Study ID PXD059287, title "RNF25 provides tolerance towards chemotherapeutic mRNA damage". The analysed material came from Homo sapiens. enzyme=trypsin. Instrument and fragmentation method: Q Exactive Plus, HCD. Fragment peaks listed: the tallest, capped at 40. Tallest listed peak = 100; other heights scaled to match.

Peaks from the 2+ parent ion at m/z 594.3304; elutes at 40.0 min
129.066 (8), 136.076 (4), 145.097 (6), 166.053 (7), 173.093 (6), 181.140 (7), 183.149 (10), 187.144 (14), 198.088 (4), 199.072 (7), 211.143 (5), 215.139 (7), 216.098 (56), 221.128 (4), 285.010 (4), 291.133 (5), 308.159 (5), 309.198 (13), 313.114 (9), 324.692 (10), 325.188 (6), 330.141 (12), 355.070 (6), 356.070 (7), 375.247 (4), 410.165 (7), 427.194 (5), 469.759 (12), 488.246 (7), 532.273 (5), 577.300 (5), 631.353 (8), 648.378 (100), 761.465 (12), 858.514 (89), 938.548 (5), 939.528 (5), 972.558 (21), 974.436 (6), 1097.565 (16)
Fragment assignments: 181.140 y1, 309.198 y2, 648.378 y5, 324.692 y5++, 761.465 y6, 858.514 y7, 972.558 y8, 216.098 b2, 330.141 b3, 427.194 b4, 631.353 y5-NH3, 198.088 b2-H2O, 199.072 b2-NH3, 313.114 b3-NH3, 410.165 b4-NH3, 183.149 int(PL-CO), 211.143 int(PL), 325.188 int(NPL)
Potential peptides:
- TNNPLPLEQR[Label:13C(6)] - 99%
Modified residues: a heavy SILAC label on R10; Monoisotopic mass: 1186.6402 Da; Bond coverage: 6 of 9; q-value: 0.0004; From protein: Exportin-7 (XPO7, Q9UIA9); Protein's organism: Homo sapiens; Stretches of unproven order: T1-N2, P6-E8